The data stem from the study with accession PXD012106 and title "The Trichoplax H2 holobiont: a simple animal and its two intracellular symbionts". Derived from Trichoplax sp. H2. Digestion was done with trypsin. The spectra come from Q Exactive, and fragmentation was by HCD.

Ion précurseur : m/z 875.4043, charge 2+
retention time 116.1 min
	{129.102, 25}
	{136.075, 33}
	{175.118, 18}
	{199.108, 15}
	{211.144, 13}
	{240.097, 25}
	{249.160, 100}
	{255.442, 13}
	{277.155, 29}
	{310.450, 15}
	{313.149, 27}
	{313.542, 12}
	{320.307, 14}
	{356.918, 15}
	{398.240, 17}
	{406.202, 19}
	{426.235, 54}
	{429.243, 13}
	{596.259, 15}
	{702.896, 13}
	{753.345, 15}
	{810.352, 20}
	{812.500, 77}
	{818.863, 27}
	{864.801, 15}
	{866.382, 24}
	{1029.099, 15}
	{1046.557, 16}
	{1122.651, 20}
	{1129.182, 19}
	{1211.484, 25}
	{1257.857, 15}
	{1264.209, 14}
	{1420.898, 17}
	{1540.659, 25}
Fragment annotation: {"y1+": 175.118, "y7+": 866.382, "y10+": 1211.484, "y14++": 818.863, "b2+": 211.144, "b4+": 426.235, "y14-NH3++": 810.352, "a4+": 398.240, "internal-PTN": 313.149, "imm. Y": 136.075}
Plausible peptides:
1. IPTNIETDNYGNNER	highly likely
Modified residues: none | Monoisotopic mass: 1748.7966 Da | Precursor error: -1.4 ppm | Matched intensity: 31% | Bond coverage: 6 of 14 | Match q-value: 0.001 | Observed mass: 1748.794 Da | Order not fixed by the main ion series: T3-N4, E6-D8, N9-E14